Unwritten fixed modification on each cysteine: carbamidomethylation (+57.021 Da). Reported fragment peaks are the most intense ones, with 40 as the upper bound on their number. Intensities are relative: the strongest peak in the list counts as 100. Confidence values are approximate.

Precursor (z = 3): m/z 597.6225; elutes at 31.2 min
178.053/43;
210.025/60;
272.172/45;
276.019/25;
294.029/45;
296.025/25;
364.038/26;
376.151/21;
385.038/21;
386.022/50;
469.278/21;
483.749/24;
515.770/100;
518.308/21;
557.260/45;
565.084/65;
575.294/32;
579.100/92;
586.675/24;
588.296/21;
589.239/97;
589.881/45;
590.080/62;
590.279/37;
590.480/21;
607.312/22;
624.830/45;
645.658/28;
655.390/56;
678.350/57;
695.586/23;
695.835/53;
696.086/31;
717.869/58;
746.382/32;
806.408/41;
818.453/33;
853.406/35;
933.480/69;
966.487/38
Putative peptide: VQAHDFTWQAEIMSK [0.60]; or anything else [0.40]
Observed mass: 1789.846 Da
Ions assigned: 607.312 [y5], 678.350 [y6 +A], 806.408 [y7 +Q], 557.260 [b9^2+], 590.279 [y5-17]

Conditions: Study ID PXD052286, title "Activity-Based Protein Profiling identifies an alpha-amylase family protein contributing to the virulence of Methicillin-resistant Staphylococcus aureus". Sample from Staphylococcus aureus. Recorded for this sample: strain: USA300 JE2; material: cells; medium: tryptic soy agar with 100 mM MgCl2; time: 24 h growth; extract: streptavidin enrichment of probe-labelled proteins. Enzyme: trypsin. Peptides were fragmented with CID and the spectra were recorded on LTQ Orbitrap.